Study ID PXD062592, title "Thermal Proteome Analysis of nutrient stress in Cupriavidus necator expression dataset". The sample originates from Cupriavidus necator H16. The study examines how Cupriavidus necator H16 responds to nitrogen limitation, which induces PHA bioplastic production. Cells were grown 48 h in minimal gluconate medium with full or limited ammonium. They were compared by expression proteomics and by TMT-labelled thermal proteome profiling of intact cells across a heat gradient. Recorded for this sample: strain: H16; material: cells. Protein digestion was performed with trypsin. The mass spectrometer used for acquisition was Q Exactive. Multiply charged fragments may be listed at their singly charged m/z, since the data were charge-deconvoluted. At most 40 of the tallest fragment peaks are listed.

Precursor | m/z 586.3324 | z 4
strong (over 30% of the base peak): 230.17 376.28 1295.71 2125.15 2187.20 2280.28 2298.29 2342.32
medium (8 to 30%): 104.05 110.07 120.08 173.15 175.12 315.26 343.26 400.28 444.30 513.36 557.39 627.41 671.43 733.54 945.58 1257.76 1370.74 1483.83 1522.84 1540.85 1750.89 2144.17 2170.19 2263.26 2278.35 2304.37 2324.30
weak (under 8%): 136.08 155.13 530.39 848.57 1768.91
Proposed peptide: [TMT6plex]-ITLNMGLGEAINDK[TMT6plex]K[TMT6plex] + a calcium ion in place of two protons (+37.947 Da) (site open) (0.90)
Protein's organism: Cupriavidus necator
Ions assigned: y1 at 376.28 | y2 at 733.54 | y3 at 848.57 | y8 at 1370.74 | y9 at 1483.83 | y10 at 1540.85 | b1 at 343.26 | b2 at 444.30 | b3 at 557.39 | b4 at 671.43 | y4-NH3 at 945.58 | y7-H2O at 1295.71 | y10-H2O at 1522.84 | y12-NH3 at 1768.91 | a1 at 315.26 | p at 2342.32 | imm M at 104.05 | intact tag at 230.17